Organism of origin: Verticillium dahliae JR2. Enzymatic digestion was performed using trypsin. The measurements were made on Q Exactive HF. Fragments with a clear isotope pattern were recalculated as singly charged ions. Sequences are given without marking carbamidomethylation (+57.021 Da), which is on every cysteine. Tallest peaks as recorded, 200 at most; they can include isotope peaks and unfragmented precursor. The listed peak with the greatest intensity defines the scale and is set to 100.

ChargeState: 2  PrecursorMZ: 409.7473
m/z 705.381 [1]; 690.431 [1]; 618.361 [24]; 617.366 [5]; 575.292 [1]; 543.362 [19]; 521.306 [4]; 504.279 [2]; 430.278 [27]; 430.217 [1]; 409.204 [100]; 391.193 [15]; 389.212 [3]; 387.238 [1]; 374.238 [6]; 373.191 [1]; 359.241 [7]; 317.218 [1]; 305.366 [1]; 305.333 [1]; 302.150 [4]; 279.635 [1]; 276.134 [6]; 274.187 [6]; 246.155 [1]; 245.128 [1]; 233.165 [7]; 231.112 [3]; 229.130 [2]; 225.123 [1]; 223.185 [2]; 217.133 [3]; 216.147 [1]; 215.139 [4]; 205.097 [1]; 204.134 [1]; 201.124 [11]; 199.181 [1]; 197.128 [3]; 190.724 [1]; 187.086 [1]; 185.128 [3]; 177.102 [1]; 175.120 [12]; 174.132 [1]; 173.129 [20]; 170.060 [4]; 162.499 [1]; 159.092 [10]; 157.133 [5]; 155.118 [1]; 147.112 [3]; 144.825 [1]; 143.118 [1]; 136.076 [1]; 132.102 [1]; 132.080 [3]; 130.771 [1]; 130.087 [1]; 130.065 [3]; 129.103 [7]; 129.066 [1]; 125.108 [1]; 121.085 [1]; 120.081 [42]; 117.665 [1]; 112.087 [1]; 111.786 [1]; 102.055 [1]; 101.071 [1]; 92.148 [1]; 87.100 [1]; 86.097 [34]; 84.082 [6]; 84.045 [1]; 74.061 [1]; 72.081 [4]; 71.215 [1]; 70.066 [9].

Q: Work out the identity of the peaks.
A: 175.12 -> y1, 246.16 -> y2, 359.24 -> y3, 430.28 -> y4, 543.36 -> y5, 690.43 -> y6, 129.07 -> b2, 276.13 -> b3, 229.13 -> y2-NH3, 101.07 -> a2, 157.13 -> int LA-CO, 177.10 -> int GF-CO, 185.13 -> int LA, 205.10 -> int GF, 86.10 -> imm L/I, 112.09 -> imm R-NH3, 120.08 -> imm F, 87.10 -> imm L/I iso1, 121.09 -> imm F iso1

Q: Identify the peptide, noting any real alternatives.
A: AGFLAIAR (firm)

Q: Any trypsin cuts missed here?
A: No site was missed.

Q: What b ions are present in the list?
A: b2 and b3.